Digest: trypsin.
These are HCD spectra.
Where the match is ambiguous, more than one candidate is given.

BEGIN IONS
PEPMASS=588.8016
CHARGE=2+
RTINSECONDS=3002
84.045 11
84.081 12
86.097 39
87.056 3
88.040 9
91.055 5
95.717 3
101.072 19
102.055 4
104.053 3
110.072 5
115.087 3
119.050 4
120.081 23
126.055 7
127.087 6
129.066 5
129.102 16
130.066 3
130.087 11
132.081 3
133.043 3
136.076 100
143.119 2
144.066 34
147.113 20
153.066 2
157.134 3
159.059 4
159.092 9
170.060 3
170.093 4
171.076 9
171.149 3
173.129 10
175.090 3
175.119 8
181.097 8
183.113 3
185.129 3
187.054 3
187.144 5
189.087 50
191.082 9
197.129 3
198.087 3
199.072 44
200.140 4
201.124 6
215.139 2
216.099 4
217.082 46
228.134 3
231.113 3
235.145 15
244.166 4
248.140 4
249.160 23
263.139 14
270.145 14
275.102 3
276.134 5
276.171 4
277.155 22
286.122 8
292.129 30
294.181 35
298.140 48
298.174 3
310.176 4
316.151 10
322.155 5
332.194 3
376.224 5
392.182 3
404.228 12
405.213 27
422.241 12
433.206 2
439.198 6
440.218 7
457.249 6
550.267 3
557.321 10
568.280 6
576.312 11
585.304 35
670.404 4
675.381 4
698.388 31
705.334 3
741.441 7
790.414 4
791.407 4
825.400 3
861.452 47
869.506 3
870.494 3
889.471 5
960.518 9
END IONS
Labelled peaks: {"y1": 147.113, "y2": 294.181, "y3": 422.241, "y4": 585.304, "y5": 698.388, "y6": 861.452, "y7": 960.518, "b2": 217.082, "b3": 316.151, "y1-H2O": 129.102, "y1-NH3": 130.087, "y2-H2O": 276.171, "y2-NH3": 277.155, "y3-H2O": 404.228, "y3-NH3": 405.213, "y4-NH3": 568.280, "b2-H2O": 199.072, "b3-H2O": 298.140, "a1": 88.040, "a2": 189.087, "int(TV-CO)": 173.129, "int(TV-H2O)": 183.113, "int(TV)": 201.124, "int(VY-CO)": 235.145, "int(QF-CO)": 248.140, "int(VY)": 263.139, "int(QF)": 276.134, "int(YQ)": 292.129, "int(VYL)": 376.224, "int(YQF)": 439.198, "int(YLY)": 440.218, "imm Q-NH3": 84.045, "imm K-NH3": 84.081, "imm L/I": 86.097, "imm Q": 101.072, "imm F": 120.081, "imm Y": 136.076}
Possible sequences:
1) DTVYLYQFK (99%)
Mods: none
Molecular formula: C57H81N11O16
Monoisotopic mass: 1175.5863 Da
Precursor mass error: +2.0 ppm
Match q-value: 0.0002
Order not fixed by the main ion series: D1-T2